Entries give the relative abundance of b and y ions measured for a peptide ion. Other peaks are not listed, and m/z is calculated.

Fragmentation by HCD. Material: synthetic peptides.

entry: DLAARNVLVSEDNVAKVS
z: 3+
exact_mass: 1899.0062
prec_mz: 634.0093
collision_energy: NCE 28
mz: [106.050, 205.118, 229.118, 300.155, 321.172, 333.213, 370.706, 404.250, 427.248, 474.735, 476.782, 503.319, 520.298, 524.269, 527.294, 617.362, 641.337, 642.333, 699.355, 732.389, 740.405, 748.889, 765.418, 800.936, 836.455, 853.489, 861.431, 897.989, 948.463, 952.557, 1039.589, 1047.532, 1168.632, 1283.659, 1397.702]
intensity: [23, 18, 27, 9, 3, 26, 44, 43, 35, 7, 16, 10, 6, 5, 3, 15, 17, 6, 12, 30, 90, 34, 3, 7, 30, 100, 18, 25, 57, 66, 11, 23, 4, 3, 4]
annotation: ["y1", "y2", "b2", "b3", "b6(2+)", "y3", "b7(2+)", "y4", "b8(2+)", "y9(2+)", "b9(2+)", "y5", "b10(2+)", "y10(2+)", "b5", "y6", "b6", "b12(2+)", "b13(2+)", "y7", "b7", "b14(2+)", "y14(2+)", "y15(2+)", "y16(2+)", "b8", "y8", "b17(2+)", "y9", "b9", "b10", "y10", "b11", "b12", "b13"]

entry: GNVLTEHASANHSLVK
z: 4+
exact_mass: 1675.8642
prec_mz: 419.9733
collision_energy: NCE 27
mz: [147.113, 172.072, 246.181, 271.140, 292.182, 349.203, 355.193, 359.265, 384.722, 398.207, 428.238, 431.890, 446.297, 463.756, 469.584, 502.607, 532.286, 583.356, 596.807, 647.331, 697.399, 703.873, 753.407, 768.436, 855.468, 926.505]
intensity: [23, 67, 8, 12, 9, 4, 23, 5, 1, 8, 8, 100, 17, 19, 58, 6, 63, 7, 16, 58, 4, 18, 12, 4, 11, 10]
annotation: ["y1", "b2", "y2", "b3", "y5(2+)", "y6(2+)", "y10(3+)", "y3", "y7(2+)", "y11(3+)", "y8(2+)", "y12(3+)", "y4", "y9(2+)", "y13(3+)", "y14(3+)", "y10(2+)", "y5", "y11(2+)", "y12(2+)", "y6", "y13(2+)", "y14(2+)", "y7", "y8", "y9"]

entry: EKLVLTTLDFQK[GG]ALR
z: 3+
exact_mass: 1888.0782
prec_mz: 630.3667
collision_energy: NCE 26
mz: [175.119, 258.145, 288.203, 301.193, 359.240, 365.222, 371.229, 438.756, 470.297, 496.270, 507.298, 552.812, 583.381, 601.378, 603.336, 644.861, 653.859, 684.429, 710.401, 729.437, 759.936, 765.930, 785.477, 801.448, 816.478, 857.991, 876.505, 898.561, 991.532, 1013.588, 1104.616, 1160.656, 1205.664, 1288.715, 1306.711]
intensity: [37, 15, 28, 9, 56, 6, 38, 78, 27, 28, 11, 28, 18, 75, 39, 9, 78, 13, 93, 57, 67, 8, 21, 6, 100, 8, 44, 8, 90, 35, 20, 8, 11, 7, 12]
annotation: ["y1", "b2", "y2", "y4(2+)", "y3", "y5(2+)", "b3", "y6(2+)", "b4", "y7(2+)", "b9(2+)", "y8(2+)", "b5", "y4", "y9(2+)", "b11(2+)", "y10(2+)", "b6", "y11(2+)", "y5", "y12(2+)", "b12(2+)", "b7", "b13(2+)", "y13(2+)", "b14(2+)", "y6", "b8", "y7", "b9", "y8", "b10", "y9", "b11", "y10"]

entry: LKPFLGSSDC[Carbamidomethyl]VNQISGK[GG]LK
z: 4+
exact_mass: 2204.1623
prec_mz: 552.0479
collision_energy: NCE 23
mz: [147.113, 242.186, 260.197, 300.199, 323.698, 328.710, 372.226, 380.240, 415.742, 444.269, 473.256, 486.307, 501.291, 550.825, 553.271, 559.356, 599.392, 602.805, 630.840, 646.388, 649.332, 655.335, 656.413, 659.827, 688.354, 698.033, 723.856, 731.870, 743.445, 759.472, 775.386, 803.896, 860.438, 887.531, 945.504, 1001.574]
intensity: [3, 12, 3, 2, 8, 1, 3, 6, 2, 2, 3, 2, 5, 4, 4, 17, 5, 5, 9, 100, 3, 14, 3, 9, 10, 4, 33, 12, 3, 18, 7, 18, 3, 6, 2, 6]
annotation: ["y1", "b2", "y2", "b5(2+)", "y5(2+)", "b6(2+)", "b7(2+)", "y6(2+)", "b8(2+)", "y7(2+)", "b9(2+)", "b4", "y8(2+)", "y9(2+)", "b10(2+)", "y4", "b5", "b11(2+)", "y10(2+)", "y5", "b17(3+)", "y17(3+)", "b6", "b12(2+)", "y11(2+)", "y18(3+)", "b13(2+)", "y12(2+)", "b7", "y6", "y13(2+)", "y14(2+)", "y15(2+)", "y7", "b9", "y8"]

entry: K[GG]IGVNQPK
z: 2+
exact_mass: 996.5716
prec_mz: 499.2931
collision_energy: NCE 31
mz: [147.113, 244.166, 356.229, 372.224, 413.251, 486.267, 512.319, 585.336, 626.362, 642.357, 754.421, 755.441]
intensity: [3, 26, 7, 2, 2, 10, 3, 5, 3, 100, 7, 28]
annotation: ["y1", "y2", "b2", "y3", "b3", "y4", "b4", "y5", "b5", "y6", "b6", "y7"]

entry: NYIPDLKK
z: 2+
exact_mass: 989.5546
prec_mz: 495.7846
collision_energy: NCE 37
mz: [147.113, 275.208, 278.114, 300.689, 388.292, 391.198, 503.319, 600.372, 713.456, 876.519]
intensity: [10, 26, 45, 7, 33, 22, 9, 100, 31, 3]
annotation: ["y1", "y2", "b2", "y5(2+)", "y3", "b3", "y4", "y5", "y6", "y7"]

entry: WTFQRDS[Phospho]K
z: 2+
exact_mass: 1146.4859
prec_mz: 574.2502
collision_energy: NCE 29
mz: [147.113, 288.134, 834.389, 860.366, 961.414]
intensity: [57, 98, 53, 100, 64]
annotation: ["y1", "b2", "b6", "y6", "y7"]

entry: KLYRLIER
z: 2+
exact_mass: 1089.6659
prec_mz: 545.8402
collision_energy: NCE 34
mz: [175.119, 242.186, 304.162, 343.719, 405.250, 417.246, 425.251, 458.784, 481.793, 530.330, 561.351, 674.435, 787.519, 916.561]
intensity: [100, 6, 7, 2, 3, 6, 6, 4, 9, 15, 7, 3, 5, 30]
annotation: ["y1", "b2", "y2", "y5(2+)", "b3", "y3", "y6(2+)", "b7(2+)", "y7(2+)", "y4", "b4", "b5", "b6", "b7"]

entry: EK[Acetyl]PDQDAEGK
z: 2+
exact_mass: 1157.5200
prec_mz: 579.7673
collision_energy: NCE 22
mz: [147.113, 204.134, 300.155, 333.177, 404.214, 430.193, 515.246, 519.241, 647.299, 762.326, 859.379]
intensity: [2, 6, 31, 2, 2, 33, 2, 3, 2, 1, 100]
annotation: ["y1", "y2", "b2", "y3", "y4", "y8(2+)", "y9(2+)", "y5", "y6", "y7", "y8"]

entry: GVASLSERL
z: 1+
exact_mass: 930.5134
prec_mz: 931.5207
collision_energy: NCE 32
mz: [157.097, 228.134, 288.203, 315.166, 417.246, 428.250, 504.278, 515.282, 704.394, 800.426]
intensity: [6, 18, 94, 41, 12, 12, 12, 12, 12, 100]
annotation: ["b2", "b3", "y2", "b4", "y3", "b5", "y4", "b6", "y6", "b8"]

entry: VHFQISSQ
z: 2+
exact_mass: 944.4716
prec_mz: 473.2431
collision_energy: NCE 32
mz: [147.076, 234.108, 237.135, 256.634, 321.140, 356.692, 384.203, 512.262, 625.346, 712.378, 799.410]
intensity: [100, 65, 77, 3, 7, 6, 60, 82, 35, 9, 3]
annotation: ["y1", "y2", "b2", "b4(2+)", "y3", "b6(2+)", "b3", "b4", "b5", "b6", "b7"]

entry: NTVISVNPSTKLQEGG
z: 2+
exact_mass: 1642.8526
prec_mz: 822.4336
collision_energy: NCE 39
mz: [133.061, 216.098, 262.103, 315.166, 390.162, 428.250, 458.740, 503.246, 515.282, 565.296, 631.341, 732.389, 819.421, 916.473, 1030.516, 1216.617, 1329.701]
intensity: [12, 100, 3, 67, 4, 6, 2, 2, 3, 1, 14, 7, 3, 20, 4, 2, 2]
annotation: ["y2", "b2", "y3", "b3", "y4", "b4", "y9(2+)", "y5", "b5", "y11(2+)", "y6", "y7", "y8", "y9", "y10", "y12", "y13"]

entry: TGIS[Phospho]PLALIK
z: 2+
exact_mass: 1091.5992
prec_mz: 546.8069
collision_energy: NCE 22
mz: [147.113, 159.076, 260.197, 272.160, 373.281, 411.230, 439.159, 444.318, 467.772, 496.283, 557.402, 649.296, 654.455, 720.333, 821.453, 833.417, 934.537, 946.501, 991.559]
intensity: [47, 12, 28, 27, 26, 2, 31, 19, 71, 38, 6, 4, 100, 5, 96, 14, 10, 22, 8]
annotation: ["y1", "b2", "y2", "b3", "y3", "y7(2+)", "b4", "y4", "y8(2+)", "y9(2+)", "y5", "b6", "y6", "b7", "y7", "b8", "y8", "b9", "y9"]

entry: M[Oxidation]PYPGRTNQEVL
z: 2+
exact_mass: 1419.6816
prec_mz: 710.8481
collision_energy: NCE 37
mz: [132.102, 231.170, 245.095, 408.159, 531.245, 595.767, 718.334, 859.463, 916.485, 933.425, 1013.537, 1061.483, 1176.601, 1190.526, 1273.654]
intensity: [4, 5, 23, 28, 3, 5, 1, 1, 6, 2, 100, 2, 15, 6, 9]
annotation: ["y1", "y2", "b2", "b3", "b9(2+)", "b10(2+)", "b6", "y7", "y8", "b8", "y9", "b9", "y10", "b10", "y11"]